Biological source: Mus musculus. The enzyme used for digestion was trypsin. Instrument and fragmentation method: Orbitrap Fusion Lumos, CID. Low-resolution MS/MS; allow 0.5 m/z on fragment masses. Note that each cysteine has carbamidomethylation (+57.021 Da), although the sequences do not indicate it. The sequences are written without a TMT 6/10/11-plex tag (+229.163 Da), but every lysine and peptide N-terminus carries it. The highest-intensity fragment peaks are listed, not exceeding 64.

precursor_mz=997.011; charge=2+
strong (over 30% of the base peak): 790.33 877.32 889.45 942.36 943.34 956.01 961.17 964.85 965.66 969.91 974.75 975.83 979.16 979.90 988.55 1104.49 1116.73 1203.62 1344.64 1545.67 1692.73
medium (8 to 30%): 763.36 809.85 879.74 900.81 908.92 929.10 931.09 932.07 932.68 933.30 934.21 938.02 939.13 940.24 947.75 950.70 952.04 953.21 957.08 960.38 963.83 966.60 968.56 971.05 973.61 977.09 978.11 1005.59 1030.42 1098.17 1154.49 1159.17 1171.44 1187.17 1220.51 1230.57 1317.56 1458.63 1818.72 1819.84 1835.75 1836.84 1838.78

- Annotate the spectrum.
  763.36,b5+
790.33,y6+
877.32,b6+
889.45,y7+
1005.59,b7+
1104.49,b8+
1203.62,b9+
1230.57,y10+
1317.56,b10+
1344.64,y11+
1458.63,y12+
1545.67,y13+
1692.73,y14+
1818.72,b14+
1819.84,b14+ iso1

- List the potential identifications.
  AFSNNNQVVNQMLER - confident, 99%

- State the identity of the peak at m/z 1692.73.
  That's y14+ at m/z 1692.73, in other words the last 14 residues (FSNNNQVVNQMLER), charge 1+.

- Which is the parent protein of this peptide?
  Aldehyde dehydrogenase family 3 member B2 (Aldh3b2, E9Q3E1), residues 379 to 393.